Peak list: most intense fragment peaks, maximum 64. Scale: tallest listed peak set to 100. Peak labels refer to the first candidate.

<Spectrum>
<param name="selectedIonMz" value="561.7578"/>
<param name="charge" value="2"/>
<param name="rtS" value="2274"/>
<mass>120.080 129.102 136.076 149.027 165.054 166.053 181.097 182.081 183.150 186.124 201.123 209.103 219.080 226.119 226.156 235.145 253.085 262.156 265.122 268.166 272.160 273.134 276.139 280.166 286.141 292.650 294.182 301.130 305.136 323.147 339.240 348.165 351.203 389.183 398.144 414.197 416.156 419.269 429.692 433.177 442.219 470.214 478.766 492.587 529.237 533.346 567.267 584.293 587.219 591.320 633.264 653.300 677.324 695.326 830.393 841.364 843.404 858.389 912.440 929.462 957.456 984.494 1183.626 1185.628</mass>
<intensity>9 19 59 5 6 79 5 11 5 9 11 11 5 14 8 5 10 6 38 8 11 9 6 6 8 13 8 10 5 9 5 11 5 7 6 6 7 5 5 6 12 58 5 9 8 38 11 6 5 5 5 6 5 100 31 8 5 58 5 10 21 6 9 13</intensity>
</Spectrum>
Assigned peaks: immonium F 120.08 | immonium Y 136.08 | y1 166.05 | y2-CH4SO 201.12 | b2 209.10 | PQ internal 226.12 | y2 265.12 | b3-H2O 305.14 | b3 323.15 | b6++ 348.17 | PQY internal 389.18 | a4 442.22 | b4 470.21 | b5 567.27 | y5 653.30 | b6 695.33 | a7 830.39 | b7-NH3 841.36 | b7 858.39 | a8 929.46 | b8 957.46
Rank 1: HANFPQYVM(+15.99)
Estimated confidence: 0.99
Chemical formula: C51H71N13O14S; Error: +4.1 ppm; Bonds covered: 7 of 8; Taxon: Homo sapiens; Precursor neutral mass: 1121.501 Da

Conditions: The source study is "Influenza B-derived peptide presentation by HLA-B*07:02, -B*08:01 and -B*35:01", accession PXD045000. The sample was prepared from Homo sapiens. Experimental condition: strain: C1R.B*35:01; material: B-lymphoblastoid cells; genotype: transfected with HLA-B*35:01; treatment: uninfected; extract: HLA class I peptides immunopurified with W6/32 antibody; fraction: pool 1. Digestion protocol: none (no protease). The instrument in this experiment was Q Exactive.